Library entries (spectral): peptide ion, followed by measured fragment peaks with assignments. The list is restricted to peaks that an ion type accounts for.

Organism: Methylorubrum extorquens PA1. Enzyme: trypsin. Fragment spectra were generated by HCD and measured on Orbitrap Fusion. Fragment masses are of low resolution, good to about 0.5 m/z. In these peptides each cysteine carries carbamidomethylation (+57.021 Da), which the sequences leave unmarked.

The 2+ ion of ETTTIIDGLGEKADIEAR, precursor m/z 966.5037
246.23 | 423 = y2; 415.16 | 835 = b4-H2O; 433.22 | 731 = b4;
488.34 | 999 = y4; 489.15 | 328 = y4 M+1; 528.21 | 401 = b5-H2O;
641.32 | 319 = b6-H2O; 674.43 | 533 = y6; 750.68 | 432 = y14^2+;
802.60 | 570 = y7; 851.66 | 509 = y16^2+; 988.53 | 841 = y9;
989.52 | 519 = y9 M+1; 1158.75 | 949 = y11; 1273.59 | 712 = y12;
1274.58 | 668 = y12 M+1; 1386.77 | 721 = y13
Estimated confidence: confident, 99%

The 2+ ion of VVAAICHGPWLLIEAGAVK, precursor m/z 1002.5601
129.19 | 471 = y1-H2O; 270.10 | 655 = b3; 341.17 | 575 = b4;
445.15 | 274 = y5; 614.28 | 282 = b6; 659.38 | 287 = b12^2+;
832.44 | 492 = y15^2+; 903.60 | 999 = y17^2+; 993.87 | 646 = p-H2O^2+;
1196.72 | 541 = y11; 1204.77 | 290 = b11; 1253.82 | 532 = y12;
1559.95 | 294 = b14
Estimated confidence: confident, 99%

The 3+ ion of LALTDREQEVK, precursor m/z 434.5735
129.17 | 325 = y1-H2O; 147.10 | 391 = y1; 157.11 | 651 = a2;
185.16 | 328 = b2; 228.18 | 52 = y2-H2O; 246.13 | 350 = y2;
357.20 | 58 = y3-H2O; 394.88 | 102 = y6^2+; 452.37 | 51 = y7^2+;
486.27 | 53 = y4-NH3; 502.91 | 440 = y8^2+; 550.49 | 143 = y9-H2O^2+;
559.56 | 999 = y9^2+; 595.04 | 960 = y10^2+; 1004.58 | 66 = y8
Estimated confidence: confident, 99%